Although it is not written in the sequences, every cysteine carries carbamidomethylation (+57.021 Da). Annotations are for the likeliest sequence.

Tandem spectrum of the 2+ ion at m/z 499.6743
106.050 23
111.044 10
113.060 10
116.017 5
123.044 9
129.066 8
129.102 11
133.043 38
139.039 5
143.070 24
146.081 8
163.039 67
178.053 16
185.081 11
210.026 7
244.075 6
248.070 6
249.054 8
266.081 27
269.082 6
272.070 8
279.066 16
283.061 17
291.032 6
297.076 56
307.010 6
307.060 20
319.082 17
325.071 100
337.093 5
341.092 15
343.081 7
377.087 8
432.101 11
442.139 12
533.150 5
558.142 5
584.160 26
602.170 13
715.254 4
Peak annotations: y1 at 106.050; y2 at 266.081; b2 at 272.070; b3 at 432.101; b4 at 533.150; y2-H2O at 248.070; b5-H2O at 602.170; b6-H2O at 715.254; a2 at 244.075; immonium C(cam) at 133.043
Top hit: (-17.03)-QCCTSICS
Confidence: 99%
Close rivals: n/a
Modifications: cyclisation to pyroglutamate on the N-terminus | Formula: C36H59N11O16S3 | Matched intensity: 21% | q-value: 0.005 | From protein: Insulin (INS, P01308) | Organism: Homo sapiens | Neutral mass: 997.334 Da | Order taken from the database: Q1-C2, S5-I6

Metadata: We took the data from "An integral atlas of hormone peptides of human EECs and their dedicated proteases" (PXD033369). In terms of species, the sample is from Homo sapiens. Human ileum-derived organoids with doxycycline-inducible NEUROG3 were differentiated into enteroendocrine cells to study prohormone processing. CRISPR-Cas9 knockouts of hormone-processing proteases (PCSK1, PCSK2, PCSK1/PCSK2, CPE, CPB1 and others) were compared with parental and wild-type sibling clones by peptidomics of intracellular lysates and stimulated secretomes, in technical triplicates. Conditions of this sample: genotype: CPE knockout. Prep note: protease digestion skipped. The instrument in this experiment was Orbitrap Exploris 480.